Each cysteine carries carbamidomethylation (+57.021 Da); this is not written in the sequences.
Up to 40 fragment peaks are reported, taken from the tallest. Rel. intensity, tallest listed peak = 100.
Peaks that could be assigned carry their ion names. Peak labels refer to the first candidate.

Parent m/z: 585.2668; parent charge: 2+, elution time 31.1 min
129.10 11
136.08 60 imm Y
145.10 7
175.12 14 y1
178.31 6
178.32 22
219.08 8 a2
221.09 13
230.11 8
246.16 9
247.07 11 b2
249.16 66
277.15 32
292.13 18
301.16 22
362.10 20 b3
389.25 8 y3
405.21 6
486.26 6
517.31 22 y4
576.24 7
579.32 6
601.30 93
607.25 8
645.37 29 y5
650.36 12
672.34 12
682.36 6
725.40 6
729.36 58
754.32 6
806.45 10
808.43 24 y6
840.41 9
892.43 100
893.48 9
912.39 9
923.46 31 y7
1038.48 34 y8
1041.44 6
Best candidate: MDDYQQTIR
Assignment confidence: 0.99
Molecular formula: C48H76N14O18S
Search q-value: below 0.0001
Order not shown by the fragments: T7-I8
Probably co-isolated: GAM(ox)SGVAYIQR/2 at m/z 584.79, with 579.32 [y4]; 650.36 [y5]; 806.45 [y7]; 893.48 [y8]

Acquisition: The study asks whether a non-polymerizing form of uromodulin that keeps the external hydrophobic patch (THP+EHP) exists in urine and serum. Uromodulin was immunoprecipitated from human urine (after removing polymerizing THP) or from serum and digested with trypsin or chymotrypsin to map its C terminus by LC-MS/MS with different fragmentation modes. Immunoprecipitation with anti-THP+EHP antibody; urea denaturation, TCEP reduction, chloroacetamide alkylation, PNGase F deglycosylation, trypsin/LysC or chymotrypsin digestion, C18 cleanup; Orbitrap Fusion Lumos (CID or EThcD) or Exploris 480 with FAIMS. Experimental condition: organism: Homo sapiens; method: Orbitrap Fusion Lumos, trypsin digest, EThcD. Proteins were subjected to digestion with trypsin. Method used for fragmentation: HCD.